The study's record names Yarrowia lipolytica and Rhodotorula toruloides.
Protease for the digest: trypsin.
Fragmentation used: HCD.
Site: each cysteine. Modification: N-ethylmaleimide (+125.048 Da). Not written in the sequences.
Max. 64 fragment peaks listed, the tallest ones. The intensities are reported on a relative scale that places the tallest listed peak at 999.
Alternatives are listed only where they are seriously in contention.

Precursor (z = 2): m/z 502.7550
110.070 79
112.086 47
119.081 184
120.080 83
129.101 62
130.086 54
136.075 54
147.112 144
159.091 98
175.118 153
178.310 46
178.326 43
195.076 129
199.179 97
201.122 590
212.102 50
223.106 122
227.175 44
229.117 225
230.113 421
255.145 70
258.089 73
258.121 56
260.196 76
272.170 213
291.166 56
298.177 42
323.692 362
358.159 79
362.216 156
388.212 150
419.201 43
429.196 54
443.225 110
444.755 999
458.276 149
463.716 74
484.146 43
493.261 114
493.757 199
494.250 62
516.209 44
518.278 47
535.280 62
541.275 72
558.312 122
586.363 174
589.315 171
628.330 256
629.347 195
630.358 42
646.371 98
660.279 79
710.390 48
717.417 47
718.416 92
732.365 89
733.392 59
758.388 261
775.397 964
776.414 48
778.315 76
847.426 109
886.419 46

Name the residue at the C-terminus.
K, lysine.

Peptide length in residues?
8 residues in total.

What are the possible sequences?
1. TQWAEEIK, 95%

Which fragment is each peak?
y1 (147.112), y2 (260.196), y4 (518.278), y5 (589.315), y6 (775.397), b2 (230.113), y1-H2O (129.101), y1-NH3 (130.086), y7-NH3 (886.419), y7-H2O++ (443.225), b2-H2O (212.102), int WAEE (516.209), imm(W) (159.091)

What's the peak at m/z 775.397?
That peak, m/z 775.397, is y6: the last 6 residues (WAEEIK), charge 1+.